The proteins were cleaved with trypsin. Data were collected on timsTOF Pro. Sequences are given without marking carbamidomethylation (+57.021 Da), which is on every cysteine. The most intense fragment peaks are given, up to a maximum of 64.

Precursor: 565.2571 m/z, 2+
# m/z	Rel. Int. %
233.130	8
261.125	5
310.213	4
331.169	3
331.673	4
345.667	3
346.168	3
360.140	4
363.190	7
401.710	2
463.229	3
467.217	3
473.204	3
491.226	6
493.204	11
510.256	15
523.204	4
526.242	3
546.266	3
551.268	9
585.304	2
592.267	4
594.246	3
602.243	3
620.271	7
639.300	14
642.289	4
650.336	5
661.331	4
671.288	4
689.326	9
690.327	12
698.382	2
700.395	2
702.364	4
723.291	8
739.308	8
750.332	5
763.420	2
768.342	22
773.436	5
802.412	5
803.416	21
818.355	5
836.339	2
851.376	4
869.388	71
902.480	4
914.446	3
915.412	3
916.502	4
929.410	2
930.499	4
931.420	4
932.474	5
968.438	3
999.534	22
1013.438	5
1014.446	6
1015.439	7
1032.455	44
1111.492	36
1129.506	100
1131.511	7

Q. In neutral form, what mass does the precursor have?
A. First m/z − 1.00728, then × 2: 1128.500 Da.

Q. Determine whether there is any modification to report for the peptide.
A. The answer is no.

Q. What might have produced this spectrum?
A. PYTEEFSEK
Est. probability: 99%

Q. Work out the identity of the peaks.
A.
- a2, 233.13
- b2, 261.13
- TEE internal, 360.14
- y3, 363.19
- b4-H2O, 473.20
- y4, 510.26
- YTEE internal, 523.20
- b5-H2O, 602.24
- y5, 639.30
- y6-H2O, 750.33
- y6, 768.34
- b7-H2O, 836.34
- y7-H2O, 851.38
- y7, 869.39
- y8-H2O, 1014.45
- y8-NH3, 1015.44
- y8, 1032.46
- parent, 1129.51

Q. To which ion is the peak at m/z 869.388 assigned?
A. m/z 869.388 is y7: the last 7 residues (TEEFSEK), charge 1+.